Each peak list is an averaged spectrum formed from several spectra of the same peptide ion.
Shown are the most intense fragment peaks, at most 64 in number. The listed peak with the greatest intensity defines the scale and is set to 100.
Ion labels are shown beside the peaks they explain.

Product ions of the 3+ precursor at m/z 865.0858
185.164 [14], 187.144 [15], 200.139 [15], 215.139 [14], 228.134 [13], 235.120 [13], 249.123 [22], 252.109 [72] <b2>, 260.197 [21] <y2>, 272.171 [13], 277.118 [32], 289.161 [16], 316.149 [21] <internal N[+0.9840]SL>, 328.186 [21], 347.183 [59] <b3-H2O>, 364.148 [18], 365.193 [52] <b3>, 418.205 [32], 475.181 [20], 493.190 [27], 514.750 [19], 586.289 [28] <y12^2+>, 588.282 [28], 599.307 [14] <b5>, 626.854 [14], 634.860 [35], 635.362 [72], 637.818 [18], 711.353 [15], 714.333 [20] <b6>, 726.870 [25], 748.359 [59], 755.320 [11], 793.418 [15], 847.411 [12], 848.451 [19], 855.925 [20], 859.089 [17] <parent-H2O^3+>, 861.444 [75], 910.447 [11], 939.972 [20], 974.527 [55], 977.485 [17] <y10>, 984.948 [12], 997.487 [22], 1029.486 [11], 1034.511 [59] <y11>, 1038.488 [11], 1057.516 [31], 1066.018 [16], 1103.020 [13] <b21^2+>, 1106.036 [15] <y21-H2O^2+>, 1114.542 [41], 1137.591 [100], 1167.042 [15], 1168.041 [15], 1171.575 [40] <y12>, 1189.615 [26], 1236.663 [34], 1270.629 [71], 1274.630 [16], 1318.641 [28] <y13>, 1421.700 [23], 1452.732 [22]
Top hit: HNLPHN[+0.9840]SLN[+0.9840]FVFHGGSGSTAQEIK (confidence 0.90)
Mods: deamidation on N6 and deamidation on N9; Share of listed intensity explained: 27%; Source protein: Fructose-bisphosphate aldolase class 2 (fbaA, P0AB71); Protein positions: 253-276; Protein's organism: Escherichia coli; Residues the ladder does not order: H1-N2, P4-H5, S7-V11, G15-Q21, I23-K24

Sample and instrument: Source organism: Escherichia coli. The spectra were recorded with HCD fragmentation.